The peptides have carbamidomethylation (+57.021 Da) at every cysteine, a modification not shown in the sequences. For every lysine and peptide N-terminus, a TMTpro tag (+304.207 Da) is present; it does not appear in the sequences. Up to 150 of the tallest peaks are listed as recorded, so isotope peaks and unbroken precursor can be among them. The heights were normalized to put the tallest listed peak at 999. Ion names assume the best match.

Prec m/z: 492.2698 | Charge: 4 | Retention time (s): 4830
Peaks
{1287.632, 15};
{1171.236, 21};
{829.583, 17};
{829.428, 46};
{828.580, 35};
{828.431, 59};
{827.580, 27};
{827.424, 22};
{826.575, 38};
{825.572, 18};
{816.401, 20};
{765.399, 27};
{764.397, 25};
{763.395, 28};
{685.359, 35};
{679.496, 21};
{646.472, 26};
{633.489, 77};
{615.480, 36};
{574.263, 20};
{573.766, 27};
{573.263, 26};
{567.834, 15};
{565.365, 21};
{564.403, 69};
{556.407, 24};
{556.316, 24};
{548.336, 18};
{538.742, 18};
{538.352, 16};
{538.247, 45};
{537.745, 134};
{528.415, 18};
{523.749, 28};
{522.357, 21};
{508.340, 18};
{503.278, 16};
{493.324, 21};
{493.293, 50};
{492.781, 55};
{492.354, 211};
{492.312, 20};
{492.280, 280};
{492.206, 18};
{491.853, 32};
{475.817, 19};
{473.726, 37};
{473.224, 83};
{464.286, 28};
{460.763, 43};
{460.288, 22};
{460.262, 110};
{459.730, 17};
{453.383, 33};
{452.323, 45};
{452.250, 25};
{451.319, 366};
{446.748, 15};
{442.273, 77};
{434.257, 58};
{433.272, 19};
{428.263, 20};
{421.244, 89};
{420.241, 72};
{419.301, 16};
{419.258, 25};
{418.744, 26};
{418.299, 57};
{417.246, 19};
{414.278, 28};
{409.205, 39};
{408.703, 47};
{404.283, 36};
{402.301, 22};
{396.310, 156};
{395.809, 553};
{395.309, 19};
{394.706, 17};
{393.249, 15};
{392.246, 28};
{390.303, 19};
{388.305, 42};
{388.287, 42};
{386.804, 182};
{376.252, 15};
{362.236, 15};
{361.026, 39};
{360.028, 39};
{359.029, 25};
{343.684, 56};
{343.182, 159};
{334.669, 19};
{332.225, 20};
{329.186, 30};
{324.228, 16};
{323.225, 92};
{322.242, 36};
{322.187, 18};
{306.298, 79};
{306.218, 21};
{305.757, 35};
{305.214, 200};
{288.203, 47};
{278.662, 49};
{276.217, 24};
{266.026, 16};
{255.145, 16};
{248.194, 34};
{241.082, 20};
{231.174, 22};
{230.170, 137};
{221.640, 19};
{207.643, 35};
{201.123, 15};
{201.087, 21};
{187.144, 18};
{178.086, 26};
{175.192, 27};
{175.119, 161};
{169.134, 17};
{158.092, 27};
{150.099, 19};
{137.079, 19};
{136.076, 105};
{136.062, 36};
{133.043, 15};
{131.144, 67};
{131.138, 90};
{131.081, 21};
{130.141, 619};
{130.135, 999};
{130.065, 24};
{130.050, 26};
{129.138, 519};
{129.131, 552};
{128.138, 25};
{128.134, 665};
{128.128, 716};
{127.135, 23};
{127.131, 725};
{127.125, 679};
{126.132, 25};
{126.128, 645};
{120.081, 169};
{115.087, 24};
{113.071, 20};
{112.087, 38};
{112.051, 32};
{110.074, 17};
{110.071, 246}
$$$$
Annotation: 451.319 y_1, 564.403 y_2, 442.273 b_1, 221.640 b_1++, 556.316 b_2, 278.662 b_2++, 685.359 b_3, 343.182 b_3++, 816.401 b_4, 408.703 b_4++, 473.224 b_5++, 537.745 b_6++, 573.263 b_7++, 334.669 b_3-NH3++, 414.278 a_1, 110.071 imm H, 305.214 intact tag, 126.128 reporter, 126.132 reporter, 127.125 reporter, 127.131 reporter, 127.135 reporter, 128.128 reporter, 128.134 reporter, 128.138 reporter, 129.131 reporter, 129.138 reporter, 130.135 reporter, 130.141 reporter, 131.138 reporter, 131.144 reporter, 306.218 intact tag iso1, 343.684 b_3++ iso1, 409.205 b_4++ iso1, 452.323 y_1 iso1, 473.726 b_5++ iso1, 538.247 b_6++ iso1, 573.766 b_7++ iso1, 574.263 b_7++ iso2
Peptide: HNEMEEAVGTIK
Assignment confidence: high, 99%
Lower-ranked matches: none
Theoretical neutral mass: 1965.0487 Da
Precursor error: +0.7 ppm
Cleavages seen: 9 of 11
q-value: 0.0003
Protein: Serine/threonine-protein kinase MRCK beta (CDC42BPB, Q9Y5S2)
Position in protein: 748-759
Precursor neutral mass: 1965.050 Da
Residues the ladder does not order: V8-T10

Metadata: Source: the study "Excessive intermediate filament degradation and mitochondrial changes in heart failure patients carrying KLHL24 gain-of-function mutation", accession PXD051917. The sample is from Homo sapiens. The protease used was trypsin. How were the spectra acquired? On Orbitrap Exploris 480, using HCD.